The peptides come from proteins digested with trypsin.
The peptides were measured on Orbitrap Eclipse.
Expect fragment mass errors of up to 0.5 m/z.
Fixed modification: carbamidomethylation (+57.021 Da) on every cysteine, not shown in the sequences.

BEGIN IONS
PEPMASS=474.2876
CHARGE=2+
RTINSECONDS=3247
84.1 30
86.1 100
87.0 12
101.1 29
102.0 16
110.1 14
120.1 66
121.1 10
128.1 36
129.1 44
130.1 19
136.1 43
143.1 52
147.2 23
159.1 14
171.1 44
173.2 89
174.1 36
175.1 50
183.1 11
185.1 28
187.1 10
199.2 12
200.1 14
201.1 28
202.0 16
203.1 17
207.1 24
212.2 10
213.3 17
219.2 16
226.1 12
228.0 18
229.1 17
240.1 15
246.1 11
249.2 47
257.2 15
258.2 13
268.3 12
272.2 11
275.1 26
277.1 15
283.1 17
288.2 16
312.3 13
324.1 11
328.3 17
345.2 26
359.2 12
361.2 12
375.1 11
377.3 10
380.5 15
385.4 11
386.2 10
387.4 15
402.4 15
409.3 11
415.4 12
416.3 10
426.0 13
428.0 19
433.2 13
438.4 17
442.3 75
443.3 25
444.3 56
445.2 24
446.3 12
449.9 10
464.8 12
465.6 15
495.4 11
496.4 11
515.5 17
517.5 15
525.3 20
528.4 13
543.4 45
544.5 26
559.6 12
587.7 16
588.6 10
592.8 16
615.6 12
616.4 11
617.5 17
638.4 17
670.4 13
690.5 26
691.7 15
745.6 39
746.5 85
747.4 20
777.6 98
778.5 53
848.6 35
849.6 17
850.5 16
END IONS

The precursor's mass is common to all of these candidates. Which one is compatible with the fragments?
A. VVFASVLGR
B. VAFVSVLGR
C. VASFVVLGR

VASFVVLGR, listed as C.

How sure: 99%
Peak annotations:
86.1	imm(L/I)
120.1	imm(F)
143.1	a2
171.1	b2
175.1	y1
240.1	b3-H2O
258.2	b3
328.3	y3-NH3
345.2	y3
444.3	y4
465.6	precursor-H2O 2+
543.4	y5
690.5	y6
691.7	y6 iso1
777.6	y7
778.5	y7 iso1
848.6	y8
849.6	y8 iso1